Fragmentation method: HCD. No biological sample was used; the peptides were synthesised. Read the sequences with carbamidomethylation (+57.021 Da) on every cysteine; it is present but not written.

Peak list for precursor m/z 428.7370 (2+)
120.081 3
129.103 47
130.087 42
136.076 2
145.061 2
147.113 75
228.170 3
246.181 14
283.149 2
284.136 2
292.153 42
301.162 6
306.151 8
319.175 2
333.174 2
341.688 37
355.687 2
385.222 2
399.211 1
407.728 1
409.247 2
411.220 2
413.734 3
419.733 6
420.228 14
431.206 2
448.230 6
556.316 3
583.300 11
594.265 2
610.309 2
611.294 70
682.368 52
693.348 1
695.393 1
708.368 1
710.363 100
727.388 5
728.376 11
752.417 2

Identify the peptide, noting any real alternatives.
SGRFYVK
Match confidence: 99%
Next best: nothing close

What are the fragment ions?
Imm-F 120.081; y1-H2O 129.103; y1-NH3 130.087; Imm-Y 136.076; b2 145.061; y1 147.113; y2-H2O 228.170; y2 246.181; b3-H2O 283.149; b3-NH3 284.136; b3 301.162; b5 2+ 306.151; b6 2+ 355.687; y6 2+ 385.222; y3 409.247; prec-H2O 2+ 419.733; prec-NH3 2+ 420.228; b4-NH3 431.206; b4 448.230; y4 556.316; a5 583.300; b5-NH3 594.265; b5 611.294; a6 682.368; y5-NH3 695.393; b6 710.363; y6-NH3 752.417

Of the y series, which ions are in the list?
y1, y2, y3, y4 and y6.

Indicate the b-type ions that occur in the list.
b2, b3, b4, b5 and b6.

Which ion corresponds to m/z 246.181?
Identity of m/z 246.181: y2 - the last 2 residues (VK), charge 1+.

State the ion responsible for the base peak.
The ion at m/z 710.363 is b6, corresponding to the first 6 residues (SGRFYV), charge 1+.